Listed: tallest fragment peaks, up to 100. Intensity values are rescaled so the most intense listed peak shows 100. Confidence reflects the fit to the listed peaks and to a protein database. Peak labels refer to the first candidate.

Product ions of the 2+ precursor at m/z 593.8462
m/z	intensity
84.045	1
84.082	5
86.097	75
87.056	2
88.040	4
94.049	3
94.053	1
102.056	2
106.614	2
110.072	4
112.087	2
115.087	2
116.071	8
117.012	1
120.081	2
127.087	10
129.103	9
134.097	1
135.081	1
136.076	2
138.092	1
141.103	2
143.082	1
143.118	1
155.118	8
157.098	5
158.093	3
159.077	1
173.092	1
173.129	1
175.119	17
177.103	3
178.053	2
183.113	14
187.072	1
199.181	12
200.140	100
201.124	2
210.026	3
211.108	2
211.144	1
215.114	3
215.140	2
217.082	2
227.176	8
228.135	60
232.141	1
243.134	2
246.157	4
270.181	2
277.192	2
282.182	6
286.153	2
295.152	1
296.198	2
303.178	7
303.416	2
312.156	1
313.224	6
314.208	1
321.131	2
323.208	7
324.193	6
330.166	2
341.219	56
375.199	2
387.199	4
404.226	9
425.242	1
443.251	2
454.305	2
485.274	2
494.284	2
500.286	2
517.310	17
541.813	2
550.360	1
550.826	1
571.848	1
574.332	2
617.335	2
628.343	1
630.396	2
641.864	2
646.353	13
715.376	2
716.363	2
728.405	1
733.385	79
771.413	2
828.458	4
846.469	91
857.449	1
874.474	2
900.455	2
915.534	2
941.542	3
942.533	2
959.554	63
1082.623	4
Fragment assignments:
84.045,immonium E-H2O
86.097,immonium L/I
87.056,a1
102.056,immonium E
112.087,immonium R-NH3
158.093,y1-NH3
159.077,int(TG)
173.129,int(LS-CO)
175.119,y1
183.113,int(LS-H2O)
199.181,int(LL-CO)
200.140,a2
201.124,int(LS)
211.108,b2-NH3
215.140,int(LT)
217.082,int(SE)
227.176,int(LL)
228.135,b2
243.134,int(EL)
246.157,y2
286.153,y3-NH3
296.198,int(LLS-H2O)
303.178,y3
312.156,int(LSE-H2O)
313.224,a3
314.208,int(LLS)
323.208,b3-H2O
324.193,b3-NH3
330.166,int(LSE)
341.219,b3
387.199,y4-NH3
404.226,y4
443.251,int(LLSE)
454.305,b4
500.286,y5-NH3
517.310,y5
628.343,y6-H2O
646.353,y6
715.376,y7-H2O
716.363,y7-NH3
733.385,y7
828.458,y8-H2O
846.469,y8
942.533,y9-NH3
959.554,y9
Proposed peptides:
#1 NLLLSELTGAR | confident
Mods: none
Molecular formula: C51H91N15O17
Theoretical neutral mass: 1185.6717 Da
Precursor mass error: +5.1 ppm
Explained intensity: 83%
Cleavages seen: 9 of 10
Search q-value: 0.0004
Protein match: Dihydroorotase (pyrC, A0A0S4KVN3)
Residues: 217-227
Species: Candidatus Nitrospira
Order not shown by the fragments: N1-L2

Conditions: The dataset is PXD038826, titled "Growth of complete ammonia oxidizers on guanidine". The sample was taken from Candidatus Nitrospira inopinata. Cells lysed in urea/thiourea, reduced with DTT, alkylated with iodoacetamide, trypsin digested, desalted on C18 ZipTips; nanoLC-MS on Q Exactive HF, Orbitrap MS 350-1550 m/z at 120,000 resolution. Protein digestion was performed with trypsin. Measured on Q Exactive HF (HCD).